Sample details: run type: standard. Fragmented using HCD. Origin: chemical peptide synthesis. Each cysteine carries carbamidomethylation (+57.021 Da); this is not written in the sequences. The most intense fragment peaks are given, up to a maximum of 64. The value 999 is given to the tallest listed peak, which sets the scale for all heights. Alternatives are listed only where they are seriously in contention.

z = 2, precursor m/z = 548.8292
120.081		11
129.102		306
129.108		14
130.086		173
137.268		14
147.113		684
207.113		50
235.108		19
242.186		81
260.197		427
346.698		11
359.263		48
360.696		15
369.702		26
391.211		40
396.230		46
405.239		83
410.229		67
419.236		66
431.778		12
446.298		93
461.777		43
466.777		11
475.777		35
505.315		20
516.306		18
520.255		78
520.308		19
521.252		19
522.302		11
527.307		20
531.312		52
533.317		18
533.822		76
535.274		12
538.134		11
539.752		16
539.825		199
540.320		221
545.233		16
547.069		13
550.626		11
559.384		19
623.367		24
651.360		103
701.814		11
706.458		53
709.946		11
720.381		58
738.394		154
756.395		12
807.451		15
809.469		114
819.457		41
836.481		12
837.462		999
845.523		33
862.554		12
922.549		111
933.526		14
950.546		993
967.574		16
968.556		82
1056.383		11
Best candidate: SFRFISVLK 99%
Calculated monoisotopic mass: 1095.6441 Da
Precursor error: -0.2 ppm
Observed mass: 1095.644 Da
Order not shown by the fragments: none
Fragment annotation:
Imm-F: 120.08
y1-H2O: 129.10
y1-NH3: 130.09
y1: 147.11
a2: 207.11
b2: 235.11
y2-H2O: 242.19
y2: 260.20
y3: 359.26
b6-H2O++: 360.70
b6++: 369.70
b3: 391.21
b7-H2O++: 410.23
b7++: 419.24
y7++: 431.78
y4: 446.30
b8-H2O++: 466.78
b8++: 475.78
y8++: 505.32
b4-NH3: 521.25
parent-H2O++: 539.83
parent-NH3++: 540.32
y5: 559.38
a5: 623.37
b5: 651.36
y6: 706.46
b6-H2O: 720.38
b6: 738.39
a7: 809.47
b7-H2O: 819.46
b7: 837.46
y7-NH3: 845.52
y7: 862.55
a8: 922.55
b8-NH3: 933.53
b8: 950.55